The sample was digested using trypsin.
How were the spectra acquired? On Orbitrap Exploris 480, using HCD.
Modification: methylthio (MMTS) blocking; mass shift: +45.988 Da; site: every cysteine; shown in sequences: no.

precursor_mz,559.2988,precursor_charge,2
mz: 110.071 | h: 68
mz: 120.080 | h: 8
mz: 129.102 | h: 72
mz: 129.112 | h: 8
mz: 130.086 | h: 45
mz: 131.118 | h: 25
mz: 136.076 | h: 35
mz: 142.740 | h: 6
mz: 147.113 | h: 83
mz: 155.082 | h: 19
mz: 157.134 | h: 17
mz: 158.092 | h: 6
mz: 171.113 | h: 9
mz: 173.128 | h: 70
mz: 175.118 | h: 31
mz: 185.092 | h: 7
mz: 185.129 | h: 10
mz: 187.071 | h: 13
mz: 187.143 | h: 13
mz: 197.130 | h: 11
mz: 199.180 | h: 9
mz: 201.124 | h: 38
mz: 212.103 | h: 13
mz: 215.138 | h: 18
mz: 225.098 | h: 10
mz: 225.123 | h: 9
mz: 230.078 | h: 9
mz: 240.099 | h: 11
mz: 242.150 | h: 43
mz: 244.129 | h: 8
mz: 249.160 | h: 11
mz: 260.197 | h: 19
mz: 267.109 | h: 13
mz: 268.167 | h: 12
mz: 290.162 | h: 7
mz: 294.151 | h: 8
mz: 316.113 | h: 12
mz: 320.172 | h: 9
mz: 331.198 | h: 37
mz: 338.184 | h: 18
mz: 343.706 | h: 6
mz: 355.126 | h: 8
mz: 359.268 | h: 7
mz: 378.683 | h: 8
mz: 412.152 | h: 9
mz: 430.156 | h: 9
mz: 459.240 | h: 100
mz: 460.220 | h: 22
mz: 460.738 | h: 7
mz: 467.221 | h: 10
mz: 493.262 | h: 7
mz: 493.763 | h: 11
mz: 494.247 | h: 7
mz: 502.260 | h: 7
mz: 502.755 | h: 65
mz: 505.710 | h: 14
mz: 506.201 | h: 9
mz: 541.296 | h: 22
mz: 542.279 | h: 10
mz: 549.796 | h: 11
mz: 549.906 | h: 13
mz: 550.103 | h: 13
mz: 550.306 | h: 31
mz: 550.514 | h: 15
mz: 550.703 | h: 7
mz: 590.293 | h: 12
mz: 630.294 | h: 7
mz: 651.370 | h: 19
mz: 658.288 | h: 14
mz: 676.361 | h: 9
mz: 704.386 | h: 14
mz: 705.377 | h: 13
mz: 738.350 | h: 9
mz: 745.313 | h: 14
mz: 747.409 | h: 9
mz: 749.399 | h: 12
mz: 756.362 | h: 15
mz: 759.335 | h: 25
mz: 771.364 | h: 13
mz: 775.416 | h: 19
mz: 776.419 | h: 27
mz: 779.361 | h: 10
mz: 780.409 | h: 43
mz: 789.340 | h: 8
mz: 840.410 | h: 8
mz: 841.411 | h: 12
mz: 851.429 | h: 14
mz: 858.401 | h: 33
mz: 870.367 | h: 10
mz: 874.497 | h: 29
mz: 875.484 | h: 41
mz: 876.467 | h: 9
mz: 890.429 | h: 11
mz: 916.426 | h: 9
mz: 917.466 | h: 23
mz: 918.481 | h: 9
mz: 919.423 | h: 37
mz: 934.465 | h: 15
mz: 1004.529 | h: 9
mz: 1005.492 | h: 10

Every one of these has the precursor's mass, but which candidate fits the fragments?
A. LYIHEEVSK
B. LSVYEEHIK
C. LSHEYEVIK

LSHEYEVIK, choice C.

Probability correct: 0.99
Peak identities: [(147.113, "y1"), (260.197, "y2"), (359.268, "y3"), (651.370, "y5"), (780.409, "y6"), (917.466, "y7"), (459.240, "y7++"), (502.755, "y8++"), (201.124, "b2"), (338.184, "b3"), (467.221, "b4"), (630.294, "b5"), (759.335, "b6"), (858.401, "b7"), (129.102, "y1-H2O"), (130.086, "y1-NH3"), (494.247, "y8-NH3++"), (320.172, "b3-H2O"), (173.128, "a2"), (110.071, "H immonium"), (136.076, "Y immonium")]